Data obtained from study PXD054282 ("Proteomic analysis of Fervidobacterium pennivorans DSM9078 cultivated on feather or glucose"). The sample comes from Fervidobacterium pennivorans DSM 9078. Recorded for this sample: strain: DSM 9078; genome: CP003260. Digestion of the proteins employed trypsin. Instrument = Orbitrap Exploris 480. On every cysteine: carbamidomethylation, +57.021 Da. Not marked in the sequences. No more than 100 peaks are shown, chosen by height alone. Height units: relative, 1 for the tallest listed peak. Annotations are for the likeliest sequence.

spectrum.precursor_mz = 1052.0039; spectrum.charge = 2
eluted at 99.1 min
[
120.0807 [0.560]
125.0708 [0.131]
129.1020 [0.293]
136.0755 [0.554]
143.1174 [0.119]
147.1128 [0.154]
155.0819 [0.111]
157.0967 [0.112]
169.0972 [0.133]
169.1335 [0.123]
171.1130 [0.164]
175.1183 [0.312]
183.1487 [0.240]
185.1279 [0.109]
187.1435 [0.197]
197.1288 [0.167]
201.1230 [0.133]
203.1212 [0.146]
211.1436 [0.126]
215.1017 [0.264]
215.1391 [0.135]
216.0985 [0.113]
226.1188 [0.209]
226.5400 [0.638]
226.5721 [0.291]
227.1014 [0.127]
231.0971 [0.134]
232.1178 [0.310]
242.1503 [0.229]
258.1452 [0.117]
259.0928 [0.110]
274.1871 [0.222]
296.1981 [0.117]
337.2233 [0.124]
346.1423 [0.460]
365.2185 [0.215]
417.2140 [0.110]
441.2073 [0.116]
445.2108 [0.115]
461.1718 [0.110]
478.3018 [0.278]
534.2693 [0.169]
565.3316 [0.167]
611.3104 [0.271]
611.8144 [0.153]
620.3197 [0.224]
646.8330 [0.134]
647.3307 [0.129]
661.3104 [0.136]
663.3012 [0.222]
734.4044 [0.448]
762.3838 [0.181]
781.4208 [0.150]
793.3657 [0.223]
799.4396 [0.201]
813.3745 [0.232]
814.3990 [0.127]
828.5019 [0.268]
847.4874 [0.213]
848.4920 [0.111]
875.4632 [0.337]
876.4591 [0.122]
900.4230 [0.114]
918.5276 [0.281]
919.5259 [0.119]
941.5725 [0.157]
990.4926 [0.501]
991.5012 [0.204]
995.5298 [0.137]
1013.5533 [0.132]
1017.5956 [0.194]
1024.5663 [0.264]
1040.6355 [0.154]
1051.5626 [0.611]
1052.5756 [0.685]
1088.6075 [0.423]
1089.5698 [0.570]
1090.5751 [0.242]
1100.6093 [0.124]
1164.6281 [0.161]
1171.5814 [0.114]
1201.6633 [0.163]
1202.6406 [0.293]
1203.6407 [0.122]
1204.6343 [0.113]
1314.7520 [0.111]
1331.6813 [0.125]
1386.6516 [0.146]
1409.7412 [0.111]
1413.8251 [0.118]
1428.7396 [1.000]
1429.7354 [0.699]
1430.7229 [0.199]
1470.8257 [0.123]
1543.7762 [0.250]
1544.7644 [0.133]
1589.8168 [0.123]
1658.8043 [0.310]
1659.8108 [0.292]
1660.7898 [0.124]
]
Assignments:
mz,ion
175.12,y1
215.10,b2
274.19,y2
346.14,b3
417.21,a4
445.21,b4
461.17,int. DMVD
534.27,y4
762.38,y6
875.46,y7
876.46,y7+i
990.49,y8
991.50,y8+i
1089.57,y9
1090.58,y9+i
1202.64,y10
1203.64,y10+i
1204.63,y10+2i
1331.68,y11
1428.74,y12
1429.74,y12+i
1543.78,y13
1658.80,y14
1659.81,y14+i
Match: VDMVDDPELVDLVEMEVR, confident
Mods: none
Monoisotopic mass: 2101.9912 Da
Error: +1.0 ppm
Matched intensity: 32%
Bonds covered: 14 of 17
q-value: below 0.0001
Species: Fervidobacterium pennivorans
Precursor neutral mass: 2101.993 Da